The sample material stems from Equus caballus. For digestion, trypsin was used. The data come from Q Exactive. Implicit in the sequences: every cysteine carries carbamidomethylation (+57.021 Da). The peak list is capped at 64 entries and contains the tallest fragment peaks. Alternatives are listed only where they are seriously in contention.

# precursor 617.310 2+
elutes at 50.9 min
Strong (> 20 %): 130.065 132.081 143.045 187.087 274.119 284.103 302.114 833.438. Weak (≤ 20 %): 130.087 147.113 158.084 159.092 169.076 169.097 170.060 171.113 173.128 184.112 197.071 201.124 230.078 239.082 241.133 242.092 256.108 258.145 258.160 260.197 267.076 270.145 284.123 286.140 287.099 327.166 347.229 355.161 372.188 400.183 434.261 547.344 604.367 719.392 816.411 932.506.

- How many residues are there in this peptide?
  11 residues long.

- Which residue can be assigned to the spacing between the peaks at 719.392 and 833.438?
  Gap: 114.046 | Match: asparagine (N) | Residue mass: 114.043

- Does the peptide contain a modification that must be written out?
  None.

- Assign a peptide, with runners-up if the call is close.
  DWVNDGLSSLK
P(correct): 99%

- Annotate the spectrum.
  130.09 -> y1-NH3, 147.11 -> y1, 159.09 -> imm. W, 171.11 -> GL internal, 173.13 -> LS-CO internal, 201.12 -> LS internal, 230.08 -> ND internal, 258.15 -> GLS internal, 260.20 -> y2, 274.12 -> a2, 284.10 -> b2-H2O, 286.14 -> DGL internal, 287.10 -> NDG internal, 302.11 -> b2, 347.23 -> y3, 400.18 -> NDGL internal, 434.26 -> y4, 547.34 -> y5, 604.37 -> y6, 719.39 -> y7, 816.41 -> y8-NH3, 833.44 -> y8, 932.51 -> y9

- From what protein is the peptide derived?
  Apolipoprotein C-III (APOC3, P0DN28), residues 59 to 69.

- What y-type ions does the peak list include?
  y1, y2, y3, y4, y5, y6, y7, y8 and y9.

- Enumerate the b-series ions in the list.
  b2.

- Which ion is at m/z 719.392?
  Peak m/z 719.392 -> y7: the last 7 residues (DGLSSLK), charge 1+.